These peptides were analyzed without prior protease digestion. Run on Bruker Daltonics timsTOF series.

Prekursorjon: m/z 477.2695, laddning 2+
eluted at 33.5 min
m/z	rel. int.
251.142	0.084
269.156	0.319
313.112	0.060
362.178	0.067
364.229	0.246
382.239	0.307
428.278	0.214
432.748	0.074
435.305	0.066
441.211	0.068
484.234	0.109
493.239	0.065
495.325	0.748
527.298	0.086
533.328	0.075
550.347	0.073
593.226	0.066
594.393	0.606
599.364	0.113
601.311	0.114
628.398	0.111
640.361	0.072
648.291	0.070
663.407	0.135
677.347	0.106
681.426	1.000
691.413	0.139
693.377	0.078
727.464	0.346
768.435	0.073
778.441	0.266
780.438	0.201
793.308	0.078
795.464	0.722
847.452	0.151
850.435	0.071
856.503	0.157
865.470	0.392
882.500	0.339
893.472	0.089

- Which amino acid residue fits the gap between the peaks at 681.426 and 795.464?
  The difference is 114.038, which corresponds to asparagine (N), residue mass 114.043.

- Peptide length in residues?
  9 residues long.

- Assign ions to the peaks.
  269.156 -> y2 +HL, 382.239 -> y3 +L, 495.325 -> y4 +I, 594.393 -> y5 +V, 681.426 -> y6 +S, 795.464 -> y7 +N, 882.500 -> y8 +S, 364.229 -> y3-H2O, 663.407 -> y6-H2O, 778.441 -> y7-NH3, 865.470 -> y8-NH3, 432.748 -> y8-H2O++, 441.211 -> b5-H2O

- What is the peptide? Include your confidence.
  ASNSVILHL
Chance of being right: 99%

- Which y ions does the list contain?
  y2, y3, y4, y5, y6, y7 and y8.

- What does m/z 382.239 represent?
  The peak at m/z 382.239 belongs to y3, i.e. the last 3 residues (LHL), charge 1+.

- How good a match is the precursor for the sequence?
  Calculation gives m/z 477.2744, hence an error of -10.2 ppm.